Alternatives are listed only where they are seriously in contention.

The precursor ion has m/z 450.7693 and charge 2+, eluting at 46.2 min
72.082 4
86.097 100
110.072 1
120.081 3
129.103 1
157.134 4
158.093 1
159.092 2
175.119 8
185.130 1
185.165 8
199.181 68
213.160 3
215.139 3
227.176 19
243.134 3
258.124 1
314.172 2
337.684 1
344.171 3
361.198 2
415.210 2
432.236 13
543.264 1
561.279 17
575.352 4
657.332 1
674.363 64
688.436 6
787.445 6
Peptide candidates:
1. LILEAWR 99%
Molecular formula: C43H69N11O10 | Calculated monoisotopic mass: 899.5229 Da | Explained intensity: 90% | Bond coverage: 6 of 6 | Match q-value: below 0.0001 | Protein's organism: Photorhabdus laumondii | Residues the ladder does not order: none
Annotation:
175.119 y1
361.198 y2
432.236 y3
561.279 y4
674.363 y5
337.684 y5++
787.445 y6
227.176 b2
158.093 y1-NH3
344.171 y2-NH3
415.210 y3-NH3
543.264 y4-H2O
657.332 y5-NH3
199.181 a2
215.139 internal LE-CO
243.134 internal LE
258.124 internal AW
314.172 internal LEA
86.097 imm L/I
159.092 imm W

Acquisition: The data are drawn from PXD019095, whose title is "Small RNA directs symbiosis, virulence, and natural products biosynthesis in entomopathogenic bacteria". The sample derives from Photorhabdus laumondii. Enzyme used for proteolysis: trypsin. Instrument | Q Exactive.